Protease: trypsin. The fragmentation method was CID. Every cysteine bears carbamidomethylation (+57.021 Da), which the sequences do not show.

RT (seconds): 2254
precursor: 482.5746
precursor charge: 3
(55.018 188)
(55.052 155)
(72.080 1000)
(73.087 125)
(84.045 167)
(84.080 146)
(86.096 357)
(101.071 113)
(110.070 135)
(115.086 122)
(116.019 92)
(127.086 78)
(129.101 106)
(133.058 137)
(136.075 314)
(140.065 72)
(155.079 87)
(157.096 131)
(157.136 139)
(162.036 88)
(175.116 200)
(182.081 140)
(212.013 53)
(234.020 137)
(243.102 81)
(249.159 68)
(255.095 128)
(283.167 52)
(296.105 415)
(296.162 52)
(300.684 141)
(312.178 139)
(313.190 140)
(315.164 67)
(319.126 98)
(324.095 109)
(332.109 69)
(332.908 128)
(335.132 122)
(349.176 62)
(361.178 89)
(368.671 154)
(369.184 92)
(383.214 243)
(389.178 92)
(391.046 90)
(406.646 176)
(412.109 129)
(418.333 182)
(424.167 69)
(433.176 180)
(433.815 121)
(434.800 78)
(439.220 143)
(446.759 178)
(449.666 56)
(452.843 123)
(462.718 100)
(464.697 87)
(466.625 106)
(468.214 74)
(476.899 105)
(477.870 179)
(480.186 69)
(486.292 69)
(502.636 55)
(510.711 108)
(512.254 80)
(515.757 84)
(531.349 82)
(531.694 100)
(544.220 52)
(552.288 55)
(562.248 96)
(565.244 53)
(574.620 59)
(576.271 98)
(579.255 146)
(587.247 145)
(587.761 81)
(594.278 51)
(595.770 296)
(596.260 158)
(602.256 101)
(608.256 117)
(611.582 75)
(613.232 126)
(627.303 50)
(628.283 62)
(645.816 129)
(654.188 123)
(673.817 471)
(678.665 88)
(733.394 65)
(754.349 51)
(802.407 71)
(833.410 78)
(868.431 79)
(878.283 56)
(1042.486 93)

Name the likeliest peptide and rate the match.
VGVCYLQNEAHR, probability 99%

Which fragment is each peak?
{"72.080": "imm. V", "84.045": "imm. E-H2O", "86.096": "imm. L/I", "101.071": "imm. Q", "110.070": "imm. H", "129.101": "a(2)+", "136.075": "imm. Y", "157.096": "b(2)+", "175.116": "y(1)+", "312.178": "y(2)+", "368.671": "y(6)-H2O++", "383.214": "y(3)+", "476.899": "precursor-NH3+++", "480.186": "internal GVCY", "512.254": "y(4)+", "515.757": "y(8)++", "565.244": "internal CYLQ", "579.255": "b(5)+", "587.247": "y(9)-NH3++", "595.770": "y(9)++", "673.817": "y(11)++", "754.349": "y(6)+"}

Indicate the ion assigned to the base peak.
For m/z 72.080, the assignment is imm. V: the immonium ion of valine.

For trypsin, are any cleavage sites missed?
Missed sites: 0.